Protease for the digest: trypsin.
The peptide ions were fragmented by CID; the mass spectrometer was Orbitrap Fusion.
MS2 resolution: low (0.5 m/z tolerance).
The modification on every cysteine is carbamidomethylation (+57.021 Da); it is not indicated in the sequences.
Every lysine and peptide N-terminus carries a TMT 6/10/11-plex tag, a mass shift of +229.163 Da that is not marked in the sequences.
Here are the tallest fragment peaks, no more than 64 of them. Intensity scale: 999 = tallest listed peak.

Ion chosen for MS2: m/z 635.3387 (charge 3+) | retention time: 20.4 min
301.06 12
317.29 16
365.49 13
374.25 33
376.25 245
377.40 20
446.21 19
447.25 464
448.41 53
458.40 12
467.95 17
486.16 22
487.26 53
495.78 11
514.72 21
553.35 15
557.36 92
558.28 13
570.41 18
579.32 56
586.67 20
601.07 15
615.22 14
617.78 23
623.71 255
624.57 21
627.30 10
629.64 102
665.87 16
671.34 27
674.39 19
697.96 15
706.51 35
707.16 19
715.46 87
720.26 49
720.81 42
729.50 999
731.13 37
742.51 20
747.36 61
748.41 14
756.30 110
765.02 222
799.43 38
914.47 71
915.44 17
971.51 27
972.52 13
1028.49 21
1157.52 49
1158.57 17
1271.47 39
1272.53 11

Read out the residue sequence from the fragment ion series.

Neutral mass 1902.994 Da (precursor m/z 635.3387, 3+).

y series, C-terminal residue first, counted from water plus a proton (19.018):
y1 376.25: +357.23 = K(+229.16)
y2 447.25: +71.00 = A
y4 747.36: +300.11 = possibly H + Y, or N + W (order not shown)
Step from the final y ion to the whole peptide (MH+): 1156.64 = residues left unassigned

The b ladder begins at 1.007 (a proton) and is read from the N-terminus:
b 557.36: +556.35 = residues left unassigned
b 671.34: +113.98 = N
b 799.43: +128.09 = Q
b 914.47: +115.04 = D
b 971.51: +57.04 = G
b 1028.49: +56.98 = G
b 1157.52: +129.03 = E
b 1271.47: +113.95 = N
Last b -> MH+ - H2O (whole peptide): 614.52 = residues left unassigned

Joining the ladders at b 1271.47 and y 447.25: 186.29 = W

Sequence with mass gaps: (556.35 Da)NQDGGENWAK.

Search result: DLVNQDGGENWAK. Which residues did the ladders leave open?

[+229.1629]-DLV weighs 556.342, for the gap of 556.35.
The peptide's calculated mass is 1902.984 Da.

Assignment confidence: very strong
Assignments: 374.25 y4(2+) | 376.25 y1 | 377.40 y1 isotope | 447.25 y2 | 448.41 y2 isotope | 486.16 b7(2+) | 514.72 b8(2+) | 557.36 b3 | 558.28 b3 isotope | 579.32 b9(2+) | 617.78 y9(2+) | 629.64 precursor-H2O(3+) | 671.34 b4 | 720.26 b11-H2O(2+) | 729.50 b11(2+) | 747.36 y4 | 748.41 y4 isotope | 756.30 b12-H2O(2+) or b12-NH3(2+) | 765.02 b12(2+) | 799.43 b5 | 914.47 b6 | 915.44 b6 isotope | 971.51 b7 | 1028.49 b8 | 1157.52 b9 | 1158.57 b9 isotope | 1271.47 b10 | 1272.53 b10 isotope